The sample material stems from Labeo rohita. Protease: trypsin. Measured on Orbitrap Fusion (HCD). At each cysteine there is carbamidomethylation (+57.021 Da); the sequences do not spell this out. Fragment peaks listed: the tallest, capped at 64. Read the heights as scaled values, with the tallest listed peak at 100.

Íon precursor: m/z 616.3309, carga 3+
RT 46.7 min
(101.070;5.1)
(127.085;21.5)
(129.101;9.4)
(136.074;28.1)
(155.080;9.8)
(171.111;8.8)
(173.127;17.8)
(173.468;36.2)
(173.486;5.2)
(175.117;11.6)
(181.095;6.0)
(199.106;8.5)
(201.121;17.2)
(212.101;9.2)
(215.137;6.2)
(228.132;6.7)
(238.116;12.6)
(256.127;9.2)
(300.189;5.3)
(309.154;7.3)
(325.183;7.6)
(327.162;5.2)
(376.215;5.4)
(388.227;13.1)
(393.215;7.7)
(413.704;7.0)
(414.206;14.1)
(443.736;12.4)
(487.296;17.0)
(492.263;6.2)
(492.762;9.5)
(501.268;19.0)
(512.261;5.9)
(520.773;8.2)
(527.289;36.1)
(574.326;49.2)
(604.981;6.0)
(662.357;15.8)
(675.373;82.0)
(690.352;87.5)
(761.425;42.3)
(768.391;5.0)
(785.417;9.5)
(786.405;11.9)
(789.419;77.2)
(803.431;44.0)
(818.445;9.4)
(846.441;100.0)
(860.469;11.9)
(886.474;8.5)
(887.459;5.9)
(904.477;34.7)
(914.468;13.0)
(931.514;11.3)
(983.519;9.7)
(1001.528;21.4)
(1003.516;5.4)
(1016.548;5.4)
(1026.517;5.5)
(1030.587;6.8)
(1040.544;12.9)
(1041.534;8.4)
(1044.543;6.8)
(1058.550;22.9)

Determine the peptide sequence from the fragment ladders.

The precursor has m/z 616.3309 and charge 3+, which gives a neutral mass of 1845.971 Da.

The y series goes from the C-terminus, and its starting value is water plus a proton (19.018):
y1 175.117: +156.099 = R
y3 388.227: +213.110 = a gap that may be G + R, or N + V (this step gives no order)
y4 487.296: +99.069 = V
y5 574.326: +87.030 = S
y6 675.373: +101.047 = T
y7 803.431: +128.058 = Q
y8 904.477: +101.046 = T
y9 1001.528: +97.051 = P
y10 1058.550: +57.022 = G
End of the y ladder to MH+: 788.43 = an unread stretch

b fragments, read from the N-terminus, starting with one proton (1.007):
b 414.206: +413.199 = an unread stretch
b 527.289: +113.083 = L/I
b 690.352: +163.063 = Y
b 789.419: +99.067 = V
b 846.441: +57.022 = G
b 1044.543: +198.102 = a gap that may be P + T (this step gives no order)

From these steps alone: [413.199 Da]LYVGPTQTSV[213.110 Da]R. Any L could be I.

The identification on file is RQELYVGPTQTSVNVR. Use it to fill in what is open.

413.199 Da is RQE, whose residues add up to 413.202.
213.110 Da is NV, whose residues add up to 213.111.
Peptide mass: 1845.970 Da (calculated).

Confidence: confident
Peak assignments:
* 101.070 = immonium Q
* 127.085 = int(GP-CO)
* 136.074 = immonium Y
* 155.080 = int(GP)
* 171.111 = int(PT-CO)
* 175.117 = y1+
* 181.095 = int(PT-H2O)
* 199.106 = int(PT)
* 238.116 = int(GPT-H2O)
* 256.127 = int(GPT)
* 309.154 = int(PTQ-H2O)
* 327.162 = int(PTQ)
* 388.227 = y3+
* 393.215 = y7-H2O++
* 414.206 = b3+
* 443.736 = y8-H2O++
* 487.296 = y4+
* 492.263 = y9-H2O++
* 501.268 = y9++
* 520.773 = y10-H2O++
* 527.289 = b4+
* 574.326 = y5+
* 662.357 = a5+
* 675.373 = y6+
* 690.352 = b5+
* 761.425 = a6+
* 785.417 = y7-H2O+
* 786.405 = y7-NH3+
* 789.419 = b6+
* 803.431 = y7+
* 818.445 = a7+
* 846.441 = b7+
* 886.474 = y8-H2O+
* 887.459 = y8-NH3+
* 904.477 = y8+
* 983.519 = y9-H2O+
* 1001.528 = y9+
* 1016.548 = a9+
* 1040.544 = y10-H2O+
* 1041.534 = y10-NH3+
* 1044.543 = b9+
* 1058.550 = y10+